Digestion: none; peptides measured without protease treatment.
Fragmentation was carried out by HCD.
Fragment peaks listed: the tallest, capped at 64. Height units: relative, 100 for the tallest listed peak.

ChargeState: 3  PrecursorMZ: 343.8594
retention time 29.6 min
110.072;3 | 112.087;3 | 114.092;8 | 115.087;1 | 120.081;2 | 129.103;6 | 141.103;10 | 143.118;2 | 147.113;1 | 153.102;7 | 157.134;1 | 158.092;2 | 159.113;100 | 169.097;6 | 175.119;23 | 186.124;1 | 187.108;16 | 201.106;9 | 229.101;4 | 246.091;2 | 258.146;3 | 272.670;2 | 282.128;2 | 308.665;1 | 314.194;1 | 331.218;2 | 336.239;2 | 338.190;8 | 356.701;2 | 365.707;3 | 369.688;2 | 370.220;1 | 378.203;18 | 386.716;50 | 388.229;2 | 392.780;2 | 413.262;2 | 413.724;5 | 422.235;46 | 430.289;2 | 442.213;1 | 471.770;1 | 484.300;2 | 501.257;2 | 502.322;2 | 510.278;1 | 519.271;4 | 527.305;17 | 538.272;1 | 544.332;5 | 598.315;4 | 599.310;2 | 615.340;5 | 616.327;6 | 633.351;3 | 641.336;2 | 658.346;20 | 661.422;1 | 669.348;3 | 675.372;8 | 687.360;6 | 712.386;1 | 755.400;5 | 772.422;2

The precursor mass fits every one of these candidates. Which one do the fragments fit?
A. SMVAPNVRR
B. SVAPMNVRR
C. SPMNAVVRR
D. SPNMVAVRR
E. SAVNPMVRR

B, which is SVAPMNVRR.

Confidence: 0.99
Fragment assignments: 159.113 [a2] | 386.716 [y6++] | 422.235 [y7++] | 175.119 [y1] | 658.346 [y5-NH3] | 378.203 [y6-NH3++] | 527.305 [y4-NH3] | 187.108 [b2] | 201.106 [PM-CO internal] | 338.190 [y5++] | 675.372 [y5] | 169.097 [b2-H2O] | 413.724 [y7-NH3++] | 544.332 [y4] | 755.400 [y6-NH3] | 598.315 [PMNVR internal] | 229.101 [PM internal] | 258.146 [b3] | 112.087 [R-NH3 immonium] | 772.422 [y6] | 272.670 [y4++] | 501.257 [MNVR internal] | 331.218 [y2] | 413.262 [y3-NH3] | 158.092 [y1-NH3] | 430.289 [y3] | 246.091 [MN internal] | 471.770 [y8++] | 442.213 [PMNV internal] | 370.220 [NVR internal] | 314.194 [y2-NH3]